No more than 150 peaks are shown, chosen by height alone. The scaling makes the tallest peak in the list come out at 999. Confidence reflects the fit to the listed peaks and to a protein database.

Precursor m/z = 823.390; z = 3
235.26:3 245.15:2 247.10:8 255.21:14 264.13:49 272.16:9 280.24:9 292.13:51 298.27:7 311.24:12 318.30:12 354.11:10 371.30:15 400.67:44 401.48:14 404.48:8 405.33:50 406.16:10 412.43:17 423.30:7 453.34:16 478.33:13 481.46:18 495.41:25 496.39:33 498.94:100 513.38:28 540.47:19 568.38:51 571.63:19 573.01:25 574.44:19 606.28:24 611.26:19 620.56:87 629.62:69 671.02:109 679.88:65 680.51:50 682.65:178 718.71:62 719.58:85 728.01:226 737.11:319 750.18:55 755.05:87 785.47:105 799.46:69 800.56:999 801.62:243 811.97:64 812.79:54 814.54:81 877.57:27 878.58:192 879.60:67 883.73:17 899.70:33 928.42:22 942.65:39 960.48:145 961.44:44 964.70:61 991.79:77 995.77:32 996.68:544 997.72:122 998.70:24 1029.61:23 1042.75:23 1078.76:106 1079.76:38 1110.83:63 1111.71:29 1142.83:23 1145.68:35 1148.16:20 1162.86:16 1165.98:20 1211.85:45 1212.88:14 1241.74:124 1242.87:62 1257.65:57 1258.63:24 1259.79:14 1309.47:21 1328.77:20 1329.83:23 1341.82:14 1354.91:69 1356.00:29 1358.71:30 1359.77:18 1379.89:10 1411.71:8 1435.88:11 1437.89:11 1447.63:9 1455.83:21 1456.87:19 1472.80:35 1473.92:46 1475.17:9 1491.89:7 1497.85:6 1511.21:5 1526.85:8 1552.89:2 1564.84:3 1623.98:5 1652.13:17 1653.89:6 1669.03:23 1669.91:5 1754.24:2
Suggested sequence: FGHNEMDEPSITNPVPYQNIR(+10)
Posterior probability: 99%
Alternative assignments: none close
Modified residues: a heavy SILAC label on R21
Matched intensity: 60%
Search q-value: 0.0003
Order taken from the database: F1-E5, M6-E8, P9-S10, P16-I20
Interpreted peaks: 498.94 y8++, 568.38 b5-NH3, 573.01 b10++, 620.56 b11-H2O++, 629.62 b11++, 671.02 b12-H2O++, 679.88 b12++, 728.01 b13-H2O++, 737.11 b13++, 755.05 y13++, 785.47 b14++, 800.56 y6, 801.62 y6 M+1, 814.54 b7-NH3, 899.70 y7, 942.65 y16++, 960.48 b8, 961.44 b8 M+1, 996.68 y8, 997.72 y8 M+1, 1110.83 y9, 1111.71 y9 M+1, 1142.83 b20++, 1211.85 y10, 1212.88 y10 M+1, 1257.65 b11, 1258.63 b11 M+1, 1358.71 b12, 1359.77 b12 M+1, 1472.80 b13, 1669.03 b15, 1669.91 b15 M+1

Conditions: Sample source (organism): Staphylococcus aureus subsp. aureus str. Newman. Proteins were proteolysed with trypsin. Low-resolution MS/MS; allow 0.5 m/z on fragment masses.